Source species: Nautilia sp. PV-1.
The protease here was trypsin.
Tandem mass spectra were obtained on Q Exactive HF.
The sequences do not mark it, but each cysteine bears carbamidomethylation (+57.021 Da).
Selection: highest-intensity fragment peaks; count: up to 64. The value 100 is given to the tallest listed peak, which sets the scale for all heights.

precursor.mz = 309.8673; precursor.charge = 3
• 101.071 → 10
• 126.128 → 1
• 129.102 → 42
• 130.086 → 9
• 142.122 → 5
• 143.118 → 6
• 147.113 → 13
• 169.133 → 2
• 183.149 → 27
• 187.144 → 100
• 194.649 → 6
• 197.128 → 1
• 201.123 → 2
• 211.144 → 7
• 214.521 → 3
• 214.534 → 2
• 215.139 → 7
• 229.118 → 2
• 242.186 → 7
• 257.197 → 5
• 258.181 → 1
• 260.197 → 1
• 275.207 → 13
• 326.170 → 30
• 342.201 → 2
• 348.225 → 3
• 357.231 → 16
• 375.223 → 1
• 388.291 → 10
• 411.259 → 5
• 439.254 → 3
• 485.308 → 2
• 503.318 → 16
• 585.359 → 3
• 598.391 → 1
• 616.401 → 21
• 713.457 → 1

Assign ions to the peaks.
[(147.113, "y1 +K"), (275.207, "y2 +K"), (388.291, "y3 +I"), (194.649, "y3++"), (503.318, "y4 +D"), (616.401, "y5 +L"), (713.457, "y6 +P"), (357.231, "y6++"), (215.139, "b2 +TL"), (129.102, "y1-H2O"), (130.086, "y1-NH3"), (257.197, "y2-H2O"), (258.181, "y2-NH3"), (485.308, "y4-H2O"), (598.391, "y5-H2O"), (348.225, "y6-H2O++"), (197.128, "b2-H2O"), (187.144, "a2"), (183.149, "int LP-CO"), (201.123, "int LD-CO"), (211.144, "int LP"), (229.118, "int LD"), (242.186, "int IK"), (326.170, "int PLD"), (342.201, "int LDI"), (439.254, "int LPLD")]

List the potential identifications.
TLPLDIKK, 0.99

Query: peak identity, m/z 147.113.
m/z 147.113 represents y1, namely the last residue (K), charge 1+.

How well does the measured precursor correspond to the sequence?
0.0 ppm, based on a calculated m/z of 309.8673.

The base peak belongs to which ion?
m/z 187.144 corresponds to a2, i.e. the first 2 residues (TL), charge 1+, minus CO.